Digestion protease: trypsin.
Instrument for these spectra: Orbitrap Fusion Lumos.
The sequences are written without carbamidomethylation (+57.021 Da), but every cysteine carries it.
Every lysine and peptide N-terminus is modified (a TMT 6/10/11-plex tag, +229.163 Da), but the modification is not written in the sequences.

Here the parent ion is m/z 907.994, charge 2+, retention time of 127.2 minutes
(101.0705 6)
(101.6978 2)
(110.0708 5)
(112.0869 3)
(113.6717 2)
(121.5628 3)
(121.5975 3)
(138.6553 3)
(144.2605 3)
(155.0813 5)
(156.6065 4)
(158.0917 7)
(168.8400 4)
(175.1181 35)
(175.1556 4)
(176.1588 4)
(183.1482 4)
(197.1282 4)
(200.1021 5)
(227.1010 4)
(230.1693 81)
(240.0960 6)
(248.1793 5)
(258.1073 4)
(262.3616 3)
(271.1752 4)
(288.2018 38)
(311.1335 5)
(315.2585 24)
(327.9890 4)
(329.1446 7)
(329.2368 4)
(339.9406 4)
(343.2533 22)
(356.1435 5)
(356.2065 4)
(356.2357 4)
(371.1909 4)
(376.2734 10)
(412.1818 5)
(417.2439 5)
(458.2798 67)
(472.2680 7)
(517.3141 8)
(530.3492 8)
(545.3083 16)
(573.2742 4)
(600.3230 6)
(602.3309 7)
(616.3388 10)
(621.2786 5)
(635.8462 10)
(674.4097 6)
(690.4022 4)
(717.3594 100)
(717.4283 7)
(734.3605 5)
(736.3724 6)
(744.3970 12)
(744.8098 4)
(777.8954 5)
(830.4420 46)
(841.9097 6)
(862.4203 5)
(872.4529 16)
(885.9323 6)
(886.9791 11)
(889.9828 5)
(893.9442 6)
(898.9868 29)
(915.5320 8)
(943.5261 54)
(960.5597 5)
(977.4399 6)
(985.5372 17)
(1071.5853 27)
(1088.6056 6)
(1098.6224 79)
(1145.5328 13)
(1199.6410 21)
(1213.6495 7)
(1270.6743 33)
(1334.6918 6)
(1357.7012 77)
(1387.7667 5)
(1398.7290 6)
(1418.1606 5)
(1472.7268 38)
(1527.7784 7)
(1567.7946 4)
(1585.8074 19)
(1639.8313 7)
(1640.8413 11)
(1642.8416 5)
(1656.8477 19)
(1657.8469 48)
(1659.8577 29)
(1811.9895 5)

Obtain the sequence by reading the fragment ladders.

The neutral mass calculated from the precursor m/z 907.994 and charge 2+ is 1813.973 Da.

y series (read from the C-terminus; start 19.018, water plus a proton):
y1 175.1181: +156.1003 = R
y2 288.2018: +113.0837 = L/I
y3 417.2439: +129.0421 = E
y5 616.3388: +199.0949 = a gap that fits A + Q (order open)
y6 744.3970: +128.0582 = Q
y7 872.4529: +128.0559 = Q
y8 985.5372: +113.0843 = L/I
y9 1098.6224: +113.0852 = L/I
y10 1213.6495: +115.0271 = D
y12 1357.7012: +144.0517 = a gap that fits G + S (order open)
y13 1472.7268: +115.0256 = D
The gap from the last y ion to the whole peptide (MH+) is 342.25, which corresponds to L/I with the terminal +229.16

b series read N-terminus first; origin at a proton (1.007):
b1 343.2533: +342.2460 = L/I with the terminal +229.16
b2 458.2798: +115.0265 = D
b3 545.3083: +87.0285 = S
b4 602.3309: +57.0226 = G
b5 717.3594: +115.0285 = D
b6 830.4420: +113.0826 = L/I
b7 943.5261: +113.0841 = L/I
b8 1071.5853: +128.0592 = Q
b9 1199.6410: +128.0557 = Q
b10 1270.6743: +71.0333 = A
b11 1398.7290: +128.0547 = Q
b12 1527.7784: +129.0494 = E
How far from the last b ion to MH+ minus water? 269.19 = a gap that fits L/I + R (order open)

The spectrum is assigned to LDSGDLLQQAQEIR, calculated mass 1813.974 Da. These steps cannot tell L from I.

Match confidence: very high, 99%
What each peak is: immonium Q 101.0705 | immonium R-NH3 112.0869 | y1-NH3 158.0917 | y1 175.1181 | int(QA) 200.1021 | intact tag 230.1693 | int(QE-H2O) 240.0960 | int(QE) 258.1073 | y2-NH3 271.1752 | y2 288.2018 | int(AQE-H2O) 311.1335 | a1 315.2585 | int(AQE) 329.1446 | b1 343.2533 | int(QEI) 371.1909 | y3 417.2439 | b2 458.2798 | a3 517.3141 | b3 545.3083 | b4 602.3309 | y5 616.3388 | b5 717.3594 | y6 744.3970 | b6 830.4420 | y7 872.4529 | precursor-H2O^2 898.9868 | a7 915.5320 | b7 943.5261 | y8 985.5372 | b8 1071.5853 | y9 1098.6224 | b9 1199.6410 | y10 1213.6495 | b10 1270.6743 | y12 1357.7012 | b11 1398.7290 | y13 1472.7268 | b12 1527.7784